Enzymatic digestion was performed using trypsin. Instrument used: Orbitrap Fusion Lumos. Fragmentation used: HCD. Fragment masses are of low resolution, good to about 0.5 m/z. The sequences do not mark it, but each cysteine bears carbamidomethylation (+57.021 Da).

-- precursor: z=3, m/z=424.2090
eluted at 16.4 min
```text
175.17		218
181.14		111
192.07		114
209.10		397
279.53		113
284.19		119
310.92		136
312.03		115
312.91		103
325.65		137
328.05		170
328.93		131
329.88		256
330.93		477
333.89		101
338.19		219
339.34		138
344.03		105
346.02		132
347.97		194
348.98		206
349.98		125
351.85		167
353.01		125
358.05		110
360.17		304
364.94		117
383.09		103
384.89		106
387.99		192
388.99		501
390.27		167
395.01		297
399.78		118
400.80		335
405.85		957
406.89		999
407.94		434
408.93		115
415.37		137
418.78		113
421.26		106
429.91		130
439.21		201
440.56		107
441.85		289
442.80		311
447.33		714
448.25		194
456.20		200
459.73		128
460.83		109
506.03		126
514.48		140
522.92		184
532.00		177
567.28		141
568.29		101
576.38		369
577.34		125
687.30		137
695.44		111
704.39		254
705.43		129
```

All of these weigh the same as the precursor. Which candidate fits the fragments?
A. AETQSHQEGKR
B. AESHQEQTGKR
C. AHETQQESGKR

Pick C, AHETQQESGKR. Number of matched b and y ions: 6 for A, 5 for B and 15 for C.

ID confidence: 99%
Identified fragments: 175.17 [y1], 360.17 [y3], 447.33 [y4], 576.38 [y5], 704.39 [y6], 532.00 [y9^2], 400.80 [y10^3], 209.10 [b2], 338.19 [b3], 439.21 [b4], 567.28 [b5], 284.19 [b5^2], 695.44 [b6], 456.20 [b8^2], 181.14 [a2], 448.25 [y4 iso1], 577.34 [y5 iso1], 705.43 [y6 iso1]